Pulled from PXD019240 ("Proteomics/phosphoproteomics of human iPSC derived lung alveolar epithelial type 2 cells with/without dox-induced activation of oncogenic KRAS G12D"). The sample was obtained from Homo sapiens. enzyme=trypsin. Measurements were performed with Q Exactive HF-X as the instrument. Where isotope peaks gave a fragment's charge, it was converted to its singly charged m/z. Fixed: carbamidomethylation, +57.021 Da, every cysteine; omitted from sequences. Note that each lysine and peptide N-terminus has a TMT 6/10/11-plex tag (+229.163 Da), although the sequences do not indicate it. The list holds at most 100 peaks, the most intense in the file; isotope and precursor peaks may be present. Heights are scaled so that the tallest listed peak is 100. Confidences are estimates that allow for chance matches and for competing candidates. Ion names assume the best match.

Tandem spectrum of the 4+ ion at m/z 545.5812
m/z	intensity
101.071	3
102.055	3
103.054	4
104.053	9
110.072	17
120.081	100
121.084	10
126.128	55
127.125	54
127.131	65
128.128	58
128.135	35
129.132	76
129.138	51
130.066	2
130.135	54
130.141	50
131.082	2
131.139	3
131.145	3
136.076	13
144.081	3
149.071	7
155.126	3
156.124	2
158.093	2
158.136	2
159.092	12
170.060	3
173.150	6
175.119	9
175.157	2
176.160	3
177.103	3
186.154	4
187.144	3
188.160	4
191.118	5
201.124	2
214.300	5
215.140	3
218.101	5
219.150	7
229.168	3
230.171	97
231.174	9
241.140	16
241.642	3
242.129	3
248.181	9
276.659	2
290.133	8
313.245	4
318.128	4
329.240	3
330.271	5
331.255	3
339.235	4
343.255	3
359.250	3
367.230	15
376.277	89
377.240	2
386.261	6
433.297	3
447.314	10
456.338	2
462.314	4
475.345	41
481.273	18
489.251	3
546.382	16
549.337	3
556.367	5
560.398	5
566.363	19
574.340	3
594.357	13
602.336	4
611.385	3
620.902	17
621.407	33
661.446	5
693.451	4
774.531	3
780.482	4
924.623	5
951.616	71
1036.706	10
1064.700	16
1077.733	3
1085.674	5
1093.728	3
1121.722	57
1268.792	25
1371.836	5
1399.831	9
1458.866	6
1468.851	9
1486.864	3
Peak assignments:
  376.277 y1
  475.345 y2
  693.451 y4
  780.482 y5
  367.230 b1
  481.273 b2
  241.140 b2++
  594.357 b3
  951.616 b4
  1064.700 b5
  1121.722 b6
  1268.792 b7
  1399.831 b8
  1486.864 b9
  359.250 y1-NH3
  1468.851 b9-H2O
  339.235 a1
  566.363 a3
  1036.706 a5
  1093.728 a6
  1371.836 a8
  1458.866 a9
  104.053 imm. M
  110.072 imm. H
  120.081 imm. F
  230.171 whole tag
  126.128 reporter
  127.125 reporter
  127.131 reporter
  128.128 reporter
  128.135 reporter
  129.132 reporter
  129.138 reporter
  130.135 reporter
  130.141 reporter
  131.139 reporter
  131.145 reporter
  121.084 imm. F M+1
  231.174 whole tag M+1
  241.642 b2++ M+1
Top hit: HNLKLGFMSAFVK, secure, 99%
Modified residues: only the fixed ones; Calculated monoisotopic mass: 2178.2956 Da; Precursor error: +0.0 ppm; Intensity explained: 79%; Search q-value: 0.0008; From protein: Dihydrolipoyllysine-residue succinyltransferase component of 2-oxoglutarate dehydrogenase complex, mitochondrial (DLST, P36957); Position in protein: 274-286; Taxon: Homo sapiens; Stretches of unproven order: A10-F11